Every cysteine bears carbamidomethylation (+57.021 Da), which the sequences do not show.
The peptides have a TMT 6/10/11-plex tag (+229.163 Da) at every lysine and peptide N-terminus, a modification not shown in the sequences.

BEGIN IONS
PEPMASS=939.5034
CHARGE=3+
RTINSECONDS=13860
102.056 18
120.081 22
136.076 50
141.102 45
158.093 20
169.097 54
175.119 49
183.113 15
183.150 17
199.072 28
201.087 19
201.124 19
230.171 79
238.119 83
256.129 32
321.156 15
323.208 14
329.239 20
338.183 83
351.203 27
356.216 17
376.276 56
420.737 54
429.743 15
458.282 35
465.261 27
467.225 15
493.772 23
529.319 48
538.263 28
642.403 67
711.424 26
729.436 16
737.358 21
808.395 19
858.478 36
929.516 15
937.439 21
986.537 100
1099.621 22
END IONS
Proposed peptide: VEALSEAGLLPASLAEVEAAQAEYR - secure, 99%
Mods: only the fixed ones; Molecular formula: C121[13C]4H203N30[15N]O42; Measured neutral mass: 2815.488 Da
Identified fragments: Imm-E 102.056, Imm-Y 136.076, int PA-CO 141.102, y1-NH3 158.093, int PA 169.097, y1 175.119, int LS-H2O 183.113, int EA 201.087, int LS 201.124, cleaved tag 230.171, int PAS-H2O 238.119, int PAS 256.129, y2-NH3 321.156, b1 329.239, y2 338.183, b2 458.282, y3 467.225, b3 529.319, y4 538.263, b4 642.403, b5-H2O 711.424, b5 729.436, y6 737.358, y7 808.395, b6 858.478, b7 929.516, y8 937.439, b8 986.537, b9 1099.621

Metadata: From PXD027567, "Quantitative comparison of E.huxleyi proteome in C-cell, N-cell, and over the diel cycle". Taxonomy: Emiliania huxleyi. Protein cleavage by trypsin. Mass spectrometer: Q Exactive HF. Fragmentation method: HCD.